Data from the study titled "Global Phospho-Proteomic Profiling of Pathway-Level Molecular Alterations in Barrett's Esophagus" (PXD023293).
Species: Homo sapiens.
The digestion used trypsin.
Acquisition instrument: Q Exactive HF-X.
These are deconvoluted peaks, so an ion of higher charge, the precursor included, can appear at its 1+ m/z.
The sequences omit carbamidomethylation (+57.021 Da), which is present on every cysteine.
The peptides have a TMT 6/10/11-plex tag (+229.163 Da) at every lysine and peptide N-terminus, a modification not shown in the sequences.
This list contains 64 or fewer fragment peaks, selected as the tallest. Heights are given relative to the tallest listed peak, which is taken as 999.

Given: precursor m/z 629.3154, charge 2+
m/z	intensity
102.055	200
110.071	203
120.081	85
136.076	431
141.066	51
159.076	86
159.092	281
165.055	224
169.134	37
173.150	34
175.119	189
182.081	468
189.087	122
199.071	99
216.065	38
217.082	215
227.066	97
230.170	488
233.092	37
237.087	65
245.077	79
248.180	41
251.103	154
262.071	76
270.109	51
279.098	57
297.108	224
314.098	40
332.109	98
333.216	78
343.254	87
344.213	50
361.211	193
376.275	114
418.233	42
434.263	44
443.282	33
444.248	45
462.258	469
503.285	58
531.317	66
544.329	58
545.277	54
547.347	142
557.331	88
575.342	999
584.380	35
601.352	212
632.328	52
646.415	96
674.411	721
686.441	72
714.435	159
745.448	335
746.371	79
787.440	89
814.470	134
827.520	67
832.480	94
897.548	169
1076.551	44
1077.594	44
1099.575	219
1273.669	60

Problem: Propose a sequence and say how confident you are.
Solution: MTLVASEDY
Match confidence: 0.99

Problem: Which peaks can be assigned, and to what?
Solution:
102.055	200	imm E
110.071	203	unassigned
120.081	85	unassigned
136.076	431	imm Y
141.066	51	internal-AS-H2O
159.076	86	internal-AS
159.092	281	unassigned
165.055	224	unassigned
169.134	37	unassigned
173.150	34	unassigned
175.119	189	unassigned
182.081	468	y1
189.087	122	internal-SE-CO
199.071	99	internal-SE-H2O
216.065	38	unassigned
217.082	215	internal-SE
227.066	97	internal-ED-H2O
230.170	488	tag ion
233.092	37	unassigned
237.087	65	unassigned
245.077	79	internal-ED
248.180	41	unassigned
251.103	154	unassigned
262.071	76	unassigned
270.109	51	unassigned
279.098	57	y2-H2O
297.108	224	y2
314.098	40	internal-SED-H2O
332.109	98	internal-SED
333.216	78	a1
343.254	87	unassigned
344.213	50	unassigned
361.211	193	b1
376.275	114	unassigned
418.233	42	unassigned
434.263	44	a2
443.282	33	unassigned
444.248	45	b2-H2O
462.258	469	b2
503.285	58	unassigned
531.317	66	unassigned
544.329	58	unassigned
545.277	54	unassigned
547.347	142	a3
557.331	88	b3-H2O
575.342	999	b3
584.380	35	unassigned
601.352	212	unassigned
632.328	52	unassigned
646.415	96	a4
674.411	721	b4
686.441	72	unassigned
714.435	159	unassigned
745.448	335	b5
746.371	79	unassigned
787.440	89	unassigned
814.470	134	b6-H2O
827.520	67	unassigned
832.480	94	b6
897.548	169	unassigned
1076.551	44	b8
1077.594	44	unassigned
1099.575	219	unassigned
1273.669	60	unassigned

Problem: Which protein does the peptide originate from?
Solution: Spectrin alpha chain, non-erythrocytic 1 (SPTAN1, Q13813), residues 1890 to 1898.

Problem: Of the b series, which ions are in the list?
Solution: b1, b2, b3, b4, b5, b6 and b8.

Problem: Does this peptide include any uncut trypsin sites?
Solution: It has none.